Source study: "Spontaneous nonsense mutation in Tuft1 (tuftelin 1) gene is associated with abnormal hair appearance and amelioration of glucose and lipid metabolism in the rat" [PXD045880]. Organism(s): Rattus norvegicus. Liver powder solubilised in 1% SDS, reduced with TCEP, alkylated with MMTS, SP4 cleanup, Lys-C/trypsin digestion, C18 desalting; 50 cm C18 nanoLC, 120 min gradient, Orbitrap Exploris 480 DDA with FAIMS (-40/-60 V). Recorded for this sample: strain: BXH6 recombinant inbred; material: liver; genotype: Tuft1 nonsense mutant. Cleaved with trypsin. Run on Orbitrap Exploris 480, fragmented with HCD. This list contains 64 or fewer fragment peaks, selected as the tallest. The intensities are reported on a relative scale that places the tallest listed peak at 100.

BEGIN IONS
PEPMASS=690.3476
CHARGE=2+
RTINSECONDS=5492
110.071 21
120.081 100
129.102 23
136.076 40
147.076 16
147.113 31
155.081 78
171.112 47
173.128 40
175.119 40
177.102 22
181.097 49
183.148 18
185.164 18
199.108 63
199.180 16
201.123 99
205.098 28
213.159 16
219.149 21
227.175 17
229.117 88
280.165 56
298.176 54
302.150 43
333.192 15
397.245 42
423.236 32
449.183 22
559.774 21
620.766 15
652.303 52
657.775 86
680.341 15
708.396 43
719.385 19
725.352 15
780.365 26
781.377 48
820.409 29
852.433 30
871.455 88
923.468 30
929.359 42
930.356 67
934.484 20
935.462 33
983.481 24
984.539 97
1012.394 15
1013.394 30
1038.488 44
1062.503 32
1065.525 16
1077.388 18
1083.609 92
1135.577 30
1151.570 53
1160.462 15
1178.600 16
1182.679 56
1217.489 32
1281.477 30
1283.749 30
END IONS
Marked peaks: 120.08: imm F; 129.10: y1-H2O+; 147.11: y1+; 201.12: a2+; 229.12: b2+; 333.19: y2+; 680.34: y5+; 781.38: y6+; 852.43: y7+; 923.47: y8+; 1038.49: y9+; 1151.57: y10+
Candidates:
* VELDAATFAEWK, 99%
Modified residues: none | Monoisotopic mass: 1378.6769 Da | Matched intensity: 23% | Cleavages seen: 8 of 11 | Neutral mass: 1378.681 Da | Stretches of unproven order: V1-E2, F8-E10